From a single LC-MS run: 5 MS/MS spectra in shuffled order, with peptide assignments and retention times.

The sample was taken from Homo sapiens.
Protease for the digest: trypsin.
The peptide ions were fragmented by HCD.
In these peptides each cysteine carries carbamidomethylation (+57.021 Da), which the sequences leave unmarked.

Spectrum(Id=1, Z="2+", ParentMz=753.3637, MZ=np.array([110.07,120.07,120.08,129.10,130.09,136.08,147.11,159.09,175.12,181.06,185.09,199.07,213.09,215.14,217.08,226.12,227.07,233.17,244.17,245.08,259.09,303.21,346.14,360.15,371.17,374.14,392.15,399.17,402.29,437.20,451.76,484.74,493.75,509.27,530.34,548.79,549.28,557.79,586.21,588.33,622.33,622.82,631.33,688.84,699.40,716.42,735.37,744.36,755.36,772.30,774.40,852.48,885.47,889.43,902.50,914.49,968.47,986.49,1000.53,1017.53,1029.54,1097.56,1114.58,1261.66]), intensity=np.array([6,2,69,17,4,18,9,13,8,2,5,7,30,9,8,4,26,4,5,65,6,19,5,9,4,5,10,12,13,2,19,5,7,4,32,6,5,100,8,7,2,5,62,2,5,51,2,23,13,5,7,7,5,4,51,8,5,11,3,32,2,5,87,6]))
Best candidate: EDFPDWWQVRK, 99%
Ions assigned: y_1 147.11; y_2 303.21; y_3 402.29; y_4 530.34; y_5 716.42; y_6 902.50; y_6^2+ 451.76; y_7 1017.53; y_7^2+ 509.27; y_8 1114.58; y_8^2+ 557.79; y_9 1261.66; y_9^2+ 631.33; y_10^2+ 688.84; b_2 245.08; b_3 392.15; y_1-18 129.10; y_1-17 130.09; y_5-17 699.40; y_6-17 885.47; y_8-17 1097.56; y_8-18^2+ 548.79; y_8-17^2+ 549.28; y_9-18^2+ 622.33; y_9-17^2+ 622.82; b_2-18 227.07; b_3-18 374.14; b_5-18 586.21; b_6-18 772.30; a_2 217.08; precursor-18^2+ 744.36; internal-PD-28 185.09; internal-PD 213.09; internal-DFP 360.15; internal-PDW 399.17; F immonium 120.08; W immonium 159.09
Retention time: 47.6 min

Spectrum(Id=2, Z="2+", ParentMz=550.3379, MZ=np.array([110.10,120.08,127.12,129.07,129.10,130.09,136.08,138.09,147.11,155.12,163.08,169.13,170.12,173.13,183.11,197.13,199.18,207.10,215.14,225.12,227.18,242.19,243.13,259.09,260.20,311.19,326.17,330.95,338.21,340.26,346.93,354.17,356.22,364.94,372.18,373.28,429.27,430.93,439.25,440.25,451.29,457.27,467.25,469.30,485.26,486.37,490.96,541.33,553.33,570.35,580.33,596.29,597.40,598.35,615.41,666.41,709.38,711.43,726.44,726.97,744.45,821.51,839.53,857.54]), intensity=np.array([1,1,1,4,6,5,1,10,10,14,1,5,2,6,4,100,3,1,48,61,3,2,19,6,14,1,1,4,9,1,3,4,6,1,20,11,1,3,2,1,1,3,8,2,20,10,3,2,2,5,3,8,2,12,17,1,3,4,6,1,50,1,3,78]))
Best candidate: [Acetyl]-SILEELLLK, 99%
Ions assigned: y_1 147.11; y_2 260.20; y_3 373.28; y_4 486.37; y_5 615.41; y_6 744.45; y_7 857.54; y_7^2+ 429.27; b_2 243.13; b_3 356.22; b_4 485.26; y_1-18 129.10; y_1-17 130.09; y_2-18 242.19; y_5-18 597.40; y_6-18 726.44; y_7-18 839.53; b_2-18 225.12; b_3-18 338.21; b_4-18 467.25; b_5-18 596.29; b_6-18 709.38; a_2 215.14; a_4 457.27; precursor-18^2+ 541.33; internal-IL-28 199.18; internal-IL 227.18; internal-EE 259.09; internal-LLL 340.26; internal-LEE-18 354.17; internal-LEE 372.18; internal-ELLL 469.30
Retention time: 55.9 min

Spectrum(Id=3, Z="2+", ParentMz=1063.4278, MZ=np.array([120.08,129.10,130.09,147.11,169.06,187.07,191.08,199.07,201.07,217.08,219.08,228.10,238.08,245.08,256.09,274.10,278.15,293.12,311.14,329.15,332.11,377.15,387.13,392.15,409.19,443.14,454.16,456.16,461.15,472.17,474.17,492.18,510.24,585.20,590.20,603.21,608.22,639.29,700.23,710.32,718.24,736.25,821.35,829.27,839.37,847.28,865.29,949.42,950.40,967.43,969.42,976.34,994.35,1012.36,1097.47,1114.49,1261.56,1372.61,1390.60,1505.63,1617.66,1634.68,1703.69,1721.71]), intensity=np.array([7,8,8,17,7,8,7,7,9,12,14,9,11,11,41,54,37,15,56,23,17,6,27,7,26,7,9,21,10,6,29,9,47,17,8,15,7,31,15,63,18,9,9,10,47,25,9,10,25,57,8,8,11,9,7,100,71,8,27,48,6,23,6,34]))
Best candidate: EGSMSEDEFFQEAQ[Deamidated]TMMK, 99%
Ions assigned: y_1 147.11; y_2 278.15; y_3 409.19; y_4 510.24; y_5 639.29; y_6 710.32; y_7 839.37; y_8 967.43; y_9 1114.49; y_10 1261.56; y_11 1390.60; y_12 1505.63; y_13 1634.68; y_14 1721.71; b_2 187.07; b_3 274.10; b_5 492.18; b_7 736.25; b_8 865.29; b_9 1012.36; y_1-18 129.10; y_1-17 130.09; y_7-18 821.35; y_8-18 949.42; y_8-17 950.40; y_9-17 1097.47; y_11-18 1372.61; y_13-17 1617.66; y_14-18 1703.69; b_2-18 169.06; b_3-18 256.09; b_4-18 387.13; b_5-18 474.17; b_6-18 603.21; b_7-18 718.24; b_8-18 847.28; b_9-18 994.35; internal-SM-28 191.08; internal-SE-18 199.07; internal-SM-18 201.07; internal-SE 217.08; internal-SM 219.08; internal-ED 245.08; internal-QEA-18 311.14; internal-QEA 329.15; internal-SED 332.11; internal-DEF 392.15; internal-SEDE 461.15; F immonium 120.08
Retention time: 55.8 min

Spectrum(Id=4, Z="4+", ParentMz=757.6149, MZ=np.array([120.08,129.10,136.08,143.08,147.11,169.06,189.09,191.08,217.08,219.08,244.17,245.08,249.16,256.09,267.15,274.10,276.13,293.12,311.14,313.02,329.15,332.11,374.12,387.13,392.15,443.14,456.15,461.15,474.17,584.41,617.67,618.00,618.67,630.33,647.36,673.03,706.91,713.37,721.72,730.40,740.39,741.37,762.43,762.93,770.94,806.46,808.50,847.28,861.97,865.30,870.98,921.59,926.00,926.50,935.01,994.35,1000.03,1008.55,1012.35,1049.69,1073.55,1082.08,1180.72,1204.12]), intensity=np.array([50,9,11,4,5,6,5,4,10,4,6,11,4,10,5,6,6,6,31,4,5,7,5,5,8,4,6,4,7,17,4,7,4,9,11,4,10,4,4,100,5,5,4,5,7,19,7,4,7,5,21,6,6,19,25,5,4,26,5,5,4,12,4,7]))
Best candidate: EGSMSEDEFFQEAQTMMKLSHPKLVK, 99%
Ions assigned: y_1 147.11; y_5 584.41; y_7 808.50; y_8 921.59; y_9 1049.69; y_10 1180.72; y_12^2+ 706.91; y_13^2+ 770.94; y_14^2+ 806.46; y_15^2+ 870.98; y_16^2+ 935.01; y_17^2+ 1008.55; y_18^2+ 1082.08; y_18^3+ 721.72; y_20^2+ 1204.12; b_3 274.10; b_8 865.30; b_9 1012.35; y_1-18 129.10; y_13-17^2+ 762.43; y_15-18^2+ 861.97; y_16-18^2+ 926.00; y_16-17^2+ 926.50; y_17-17^2+ 1000.03; b_2-18 169.06; b_3-18 256.09; b_4-18 387.13; b_5-18 474.17; b_8-18 847.28; b_9-18 994.35; internal-SE-28 189.09; internal-SM-28 191.08; internal-SE 217.08; internal-SM 219.08; internal-ED 245.08; internal-FQ 276.13; internal-QEA-18 311.14; internal-QEA 329.15; internal-SED 332.11; internal-EDE 374.12; internal-DEF 392.15; internal-SEDE 461.15; F immonium 120.08; y_13-17^2+ isotope 762.93
Retention time: 52.6 min

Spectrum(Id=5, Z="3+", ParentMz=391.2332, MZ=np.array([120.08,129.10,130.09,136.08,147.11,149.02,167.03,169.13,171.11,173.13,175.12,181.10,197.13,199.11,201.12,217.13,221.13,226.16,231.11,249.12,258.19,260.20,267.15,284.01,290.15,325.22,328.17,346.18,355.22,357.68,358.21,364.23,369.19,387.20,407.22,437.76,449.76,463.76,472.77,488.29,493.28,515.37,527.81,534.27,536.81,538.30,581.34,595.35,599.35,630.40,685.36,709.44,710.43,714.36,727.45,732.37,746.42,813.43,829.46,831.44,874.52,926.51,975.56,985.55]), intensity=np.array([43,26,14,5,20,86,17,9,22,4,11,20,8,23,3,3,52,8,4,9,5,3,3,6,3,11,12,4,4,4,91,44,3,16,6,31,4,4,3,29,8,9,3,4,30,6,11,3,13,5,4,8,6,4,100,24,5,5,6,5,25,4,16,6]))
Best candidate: VPTFPDRVLK, 99%
Ions assigned: y_1 147.11; y_2 260.20; y_4 515.37; y_4^2+ 258.19; y_5 630.40; y_6 727.45; y_6^2+ 364.23; y_7 874.52; y_7^2+ 437.76; y_8 975.56; y_8^2+ 488.29; y_9^2+ 536.81; y_9^3+ 358.21; b_2 197.13; b_7 813.43; b_7^2+ 407.22; y_1-18 129.10; y_1-17 130.09; y_6-18 709.44; y_6-18^2+ 355.22; y_9-18^2+ 527.81; a_2 169.13; internal-PT-28 171.11; internal-PT-18 181.10; internal-PT 199.11; internal-TF-28 221.13; internal-TF-18 231.11; internal-TF 249.12; internal-PTF-18 328.17; internal-PTF 346.18; internal-PDR 369.19; internal-PDRVL 581.34; internal-PTFPDR 714.36; F immonium 120.08
Retention time: 39.3 min